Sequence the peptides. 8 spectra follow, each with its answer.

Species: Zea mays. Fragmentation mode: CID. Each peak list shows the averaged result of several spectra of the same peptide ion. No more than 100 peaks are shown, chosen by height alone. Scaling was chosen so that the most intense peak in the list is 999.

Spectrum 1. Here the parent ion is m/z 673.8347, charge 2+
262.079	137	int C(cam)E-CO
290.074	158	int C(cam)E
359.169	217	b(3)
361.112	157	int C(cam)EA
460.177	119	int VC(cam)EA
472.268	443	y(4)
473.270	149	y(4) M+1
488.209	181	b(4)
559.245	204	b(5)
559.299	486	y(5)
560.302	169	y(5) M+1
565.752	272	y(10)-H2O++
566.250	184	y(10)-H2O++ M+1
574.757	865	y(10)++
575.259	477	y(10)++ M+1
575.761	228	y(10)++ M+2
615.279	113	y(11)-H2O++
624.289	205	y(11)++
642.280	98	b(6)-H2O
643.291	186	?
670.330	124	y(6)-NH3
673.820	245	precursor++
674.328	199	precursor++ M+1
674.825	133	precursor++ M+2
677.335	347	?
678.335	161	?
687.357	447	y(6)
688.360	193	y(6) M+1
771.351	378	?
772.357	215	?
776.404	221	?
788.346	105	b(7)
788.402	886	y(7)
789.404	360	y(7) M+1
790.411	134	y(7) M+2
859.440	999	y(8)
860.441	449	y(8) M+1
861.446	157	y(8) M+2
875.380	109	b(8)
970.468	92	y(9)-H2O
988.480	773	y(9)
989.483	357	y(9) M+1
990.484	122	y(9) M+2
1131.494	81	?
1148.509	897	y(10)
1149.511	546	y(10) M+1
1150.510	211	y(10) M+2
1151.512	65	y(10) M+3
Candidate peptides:
  VVC(cam)EATQSPEVK (99%)
Bond coverage: 8 of 11

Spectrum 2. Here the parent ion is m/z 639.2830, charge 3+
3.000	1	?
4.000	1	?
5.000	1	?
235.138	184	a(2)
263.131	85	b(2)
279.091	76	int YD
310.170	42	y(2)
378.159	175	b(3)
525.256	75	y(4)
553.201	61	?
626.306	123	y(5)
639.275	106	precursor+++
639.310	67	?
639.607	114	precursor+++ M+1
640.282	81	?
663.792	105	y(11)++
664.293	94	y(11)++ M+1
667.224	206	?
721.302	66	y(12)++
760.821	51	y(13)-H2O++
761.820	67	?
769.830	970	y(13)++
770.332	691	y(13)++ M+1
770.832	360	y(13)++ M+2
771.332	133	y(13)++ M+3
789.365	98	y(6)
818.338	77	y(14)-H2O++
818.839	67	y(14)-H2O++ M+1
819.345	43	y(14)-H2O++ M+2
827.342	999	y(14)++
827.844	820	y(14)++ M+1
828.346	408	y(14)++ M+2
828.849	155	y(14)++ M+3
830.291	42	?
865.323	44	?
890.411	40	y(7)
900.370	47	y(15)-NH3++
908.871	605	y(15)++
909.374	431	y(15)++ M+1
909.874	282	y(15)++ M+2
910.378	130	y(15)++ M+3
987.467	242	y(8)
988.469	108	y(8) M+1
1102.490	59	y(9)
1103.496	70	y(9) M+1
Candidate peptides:
  VYDPDSHDPTYTSQYK (99%)
Bond coverage: 12 of 15

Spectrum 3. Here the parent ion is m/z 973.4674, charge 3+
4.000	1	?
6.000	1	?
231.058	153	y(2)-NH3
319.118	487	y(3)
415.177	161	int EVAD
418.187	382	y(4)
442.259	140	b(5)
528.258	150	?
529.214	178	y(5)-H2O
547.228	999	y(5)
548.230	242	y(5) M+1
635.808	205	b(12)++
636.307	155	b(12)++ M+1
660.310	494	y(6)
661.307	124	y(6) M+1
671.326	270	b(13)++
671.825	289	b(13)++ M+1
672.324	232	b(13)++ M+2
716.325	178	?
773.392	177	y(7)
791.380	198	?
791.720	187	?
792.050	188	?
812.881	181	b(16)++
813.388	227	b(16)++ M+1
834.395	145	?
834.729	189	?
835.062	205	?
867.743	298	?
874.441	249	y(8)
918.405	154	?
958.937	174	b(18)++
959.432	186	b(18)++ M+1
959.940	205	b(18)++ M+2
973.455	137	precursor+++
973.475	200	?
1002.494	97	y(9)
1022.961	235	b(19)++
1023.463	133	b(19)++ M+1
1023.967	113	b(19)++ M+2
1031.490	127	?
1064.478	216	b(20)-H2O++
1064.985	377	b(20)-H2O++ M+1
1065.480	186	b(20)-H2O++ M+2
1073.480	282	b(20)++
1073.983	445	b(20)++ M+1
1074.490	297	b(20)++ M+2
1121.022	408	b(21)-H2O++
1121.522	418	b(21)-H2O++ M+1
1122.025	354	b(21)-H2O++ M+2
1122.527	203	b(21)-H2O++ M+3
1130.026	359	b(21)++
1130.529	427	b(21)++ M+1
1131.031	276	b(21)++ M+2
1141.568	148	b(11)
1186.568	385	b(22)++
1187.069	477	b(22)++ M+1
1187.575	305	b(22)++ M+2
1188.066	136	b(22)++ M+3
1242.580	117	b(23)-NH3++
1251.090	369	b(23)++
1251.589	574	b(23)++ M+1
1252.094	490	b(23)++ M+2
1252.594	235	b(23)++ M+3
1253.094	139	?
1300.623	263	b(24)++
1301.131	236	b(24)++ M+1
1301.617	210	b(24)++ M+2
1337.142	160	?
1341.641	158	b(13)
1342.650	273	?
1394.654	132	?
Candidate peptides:
  VAATVMNLHGFEAPADYEQTLIEVADN (90%)
Bond coverage: 12 of 26; Protein's organism: Zea mays

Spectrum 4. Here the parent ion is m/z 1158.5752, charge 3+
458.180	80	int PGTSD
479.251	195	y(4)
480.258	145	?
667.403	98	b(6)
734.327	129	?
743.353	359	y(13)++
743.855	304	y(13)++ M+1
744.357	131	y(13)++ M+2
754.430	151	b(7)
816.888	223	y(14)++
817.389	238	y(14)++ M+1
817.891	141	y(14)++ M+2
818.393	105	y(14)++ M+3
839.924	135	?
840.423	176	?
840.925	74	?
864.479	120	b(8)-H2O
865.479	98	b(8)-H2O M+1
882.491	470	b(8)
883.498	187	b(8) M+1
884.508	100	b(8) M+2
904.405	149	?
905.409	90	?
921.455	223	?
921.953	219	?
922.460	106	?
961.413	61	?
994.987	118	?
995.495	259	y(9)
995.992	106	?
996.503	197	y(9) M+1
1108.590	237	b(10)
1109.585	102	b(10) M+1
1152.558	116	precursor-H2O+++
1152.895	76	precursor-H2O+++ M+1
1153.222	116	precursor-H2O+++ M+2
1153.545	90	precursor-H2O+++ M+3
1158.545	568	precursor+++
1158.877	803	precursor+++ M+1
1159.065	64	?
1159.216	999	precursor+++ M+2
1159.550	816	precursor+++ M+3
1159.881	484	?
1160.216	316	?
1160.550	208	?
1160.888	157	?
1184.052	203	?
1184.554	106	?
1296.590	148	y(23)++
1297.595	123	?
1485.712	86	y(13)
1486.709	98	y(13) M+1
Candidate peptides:
  VLVNQLSQPEPGTSDLYFPTEYSQSTIGQFK (90%)
Bond coverage: 8 of 30

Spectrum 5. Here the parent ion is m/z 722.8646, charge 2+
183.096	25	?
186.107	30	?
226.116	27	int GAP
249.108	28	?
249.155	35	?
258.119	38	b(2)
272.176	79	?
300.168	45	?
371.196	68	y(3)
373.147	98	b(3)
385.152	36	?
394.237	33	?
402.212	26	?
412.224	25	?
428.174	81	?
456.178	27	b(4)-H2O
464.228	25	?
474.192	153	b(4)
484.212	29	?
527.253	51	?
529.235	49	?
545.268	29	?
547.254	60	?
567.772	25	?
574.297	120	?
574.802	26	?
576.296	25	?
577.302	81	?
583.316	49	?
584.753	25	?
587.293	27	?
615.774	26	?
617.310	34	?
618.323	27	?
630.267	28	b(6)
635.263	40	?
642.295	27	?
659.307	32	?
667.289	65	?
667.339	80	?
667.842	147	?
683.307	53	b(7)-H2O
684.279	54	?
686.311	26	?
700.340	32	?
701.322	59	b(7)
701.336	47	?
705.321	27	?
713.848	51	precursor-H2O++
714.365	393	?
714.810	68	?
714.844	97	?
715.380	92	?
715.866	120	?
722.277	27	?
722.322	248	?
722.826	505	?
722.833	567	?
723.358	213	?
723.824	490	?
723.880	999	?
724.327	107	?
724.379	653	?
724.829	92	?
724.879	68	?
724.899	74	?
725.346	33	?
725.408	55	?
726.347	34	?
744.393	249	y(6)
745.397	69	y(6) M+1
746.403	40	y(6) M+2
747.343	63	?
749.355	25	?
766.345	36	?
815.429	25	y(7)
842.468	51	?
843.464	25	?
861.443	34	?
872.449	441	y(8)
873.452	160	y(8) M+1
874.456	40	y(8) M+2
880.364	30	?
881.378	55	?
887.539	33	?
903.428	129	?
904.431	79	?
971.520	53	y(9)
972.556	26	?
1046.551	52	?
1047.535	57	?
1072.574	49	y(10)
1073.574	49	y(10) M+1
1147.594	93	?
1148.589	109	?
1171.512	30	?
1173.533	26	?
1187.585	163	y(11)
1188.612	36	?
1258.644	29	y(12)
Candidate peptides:
  WADTVGAPYIHSK (99%)
Bond coverage: 8 of 12

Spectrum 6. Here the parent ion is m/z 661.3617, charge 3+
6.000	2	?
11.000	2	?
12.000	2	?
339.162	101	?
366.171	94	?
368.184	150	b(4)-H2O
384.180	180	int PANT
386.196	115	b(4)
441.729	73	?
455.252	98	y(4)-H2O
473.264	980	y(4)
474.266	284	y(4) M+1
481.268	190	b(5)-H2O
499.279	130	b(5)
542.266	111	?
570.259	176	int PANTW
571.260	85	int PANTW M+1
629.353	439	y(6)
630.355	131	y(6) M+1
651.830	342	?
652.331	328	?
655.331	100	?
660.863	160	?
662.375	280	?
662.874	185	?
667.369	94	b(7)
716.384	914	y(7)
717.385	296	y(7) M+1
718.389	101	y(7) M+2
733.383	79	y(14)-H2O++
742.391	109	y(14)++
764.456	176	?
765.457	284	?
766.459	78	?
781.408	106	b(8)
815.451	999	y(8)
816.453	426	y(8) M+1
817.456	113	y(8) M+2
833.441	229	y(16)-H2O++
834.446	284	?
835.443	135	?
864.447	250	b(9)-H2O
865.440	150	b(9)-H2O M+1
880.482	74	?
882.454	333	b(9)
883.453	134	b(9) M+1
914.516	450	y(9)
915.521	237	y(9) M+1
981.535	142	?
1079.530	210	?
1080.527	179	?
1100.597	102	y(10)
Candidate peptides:
  VQASIPANTWVVSGVPQTK (99%)
Bond coverage: 10 of 18

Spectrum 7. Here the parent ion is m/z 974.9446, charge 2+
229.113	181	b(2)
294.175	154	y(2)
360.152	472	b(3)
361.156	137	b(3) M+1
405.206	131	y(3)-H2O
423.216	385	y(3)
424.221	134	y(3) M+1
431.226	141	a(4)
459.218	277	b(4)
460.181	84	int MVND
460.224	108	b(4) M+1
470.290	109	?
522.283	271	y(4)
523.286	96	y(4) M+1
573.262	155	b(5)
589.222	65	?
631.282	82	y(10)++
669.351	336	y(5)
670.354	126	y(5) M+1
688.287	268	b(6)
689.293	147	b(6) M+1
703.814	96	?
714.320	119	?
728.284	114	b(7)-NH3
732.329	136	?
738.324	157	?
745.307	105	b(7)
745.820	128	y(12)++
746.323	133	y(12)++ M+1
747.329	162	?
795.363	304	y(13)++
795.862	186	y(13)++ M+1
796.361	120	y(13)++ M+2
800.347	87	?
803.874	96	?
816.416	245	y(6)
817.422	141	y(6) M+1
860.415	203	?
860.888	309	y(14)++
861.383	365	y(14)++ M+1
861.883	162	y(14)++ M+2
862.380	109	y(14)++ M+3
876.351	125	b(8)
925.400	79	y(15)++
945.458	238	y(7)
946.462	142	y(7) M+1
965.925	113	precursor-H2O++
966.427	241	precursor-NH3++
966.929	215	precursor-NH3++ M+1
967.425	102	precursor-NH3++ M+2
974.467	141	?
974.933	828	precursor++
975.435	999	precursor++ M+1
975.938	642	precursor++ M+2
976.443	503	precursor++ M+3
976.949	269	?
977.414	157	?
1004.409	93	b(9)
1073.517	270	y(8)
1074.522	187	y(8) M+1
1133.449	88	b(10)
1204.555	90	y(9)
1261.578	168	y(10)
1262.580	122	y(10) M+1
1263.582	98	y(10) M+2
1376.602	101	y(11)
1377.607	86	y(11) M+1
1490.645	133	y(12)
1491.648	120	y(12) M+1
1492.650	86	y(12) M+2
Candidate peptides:
  VEMVNDGMQEFFVEFK (99%)
Bond coverage: 14 of 15

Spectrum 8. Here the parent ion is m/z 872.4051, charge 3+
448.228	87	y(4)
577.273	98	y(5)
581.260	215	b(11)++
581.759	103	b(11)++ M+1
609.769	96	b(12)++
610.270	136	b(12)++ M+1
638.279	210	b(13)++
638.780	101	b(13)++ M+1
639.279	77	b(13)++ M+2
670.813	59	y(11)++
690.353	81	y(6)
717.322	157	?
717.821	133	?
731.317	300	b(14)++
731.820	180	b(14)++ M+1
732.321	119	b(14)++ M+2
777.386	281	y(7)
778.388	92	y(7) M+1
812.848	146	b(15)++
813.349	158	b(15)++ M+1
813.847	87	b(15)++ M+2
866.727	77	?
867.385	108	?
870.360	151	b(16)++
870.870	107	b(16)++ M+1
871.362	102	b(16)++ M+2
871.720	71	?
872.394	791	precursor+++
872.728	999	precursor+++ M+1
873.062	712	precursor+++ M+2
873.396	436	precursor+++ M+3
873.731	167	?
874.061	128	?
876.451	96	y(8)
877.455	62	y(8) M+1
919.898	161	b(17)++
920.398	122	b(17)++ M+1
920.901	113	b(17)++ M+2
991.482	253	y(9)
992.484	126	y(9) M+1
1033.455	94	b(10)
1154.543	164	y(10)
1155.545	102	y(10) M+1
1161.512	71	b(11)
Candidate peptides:
  TVHPHDSTSAQGGWYDVSLESDVK (90%)
Bond coverage: 11 of 23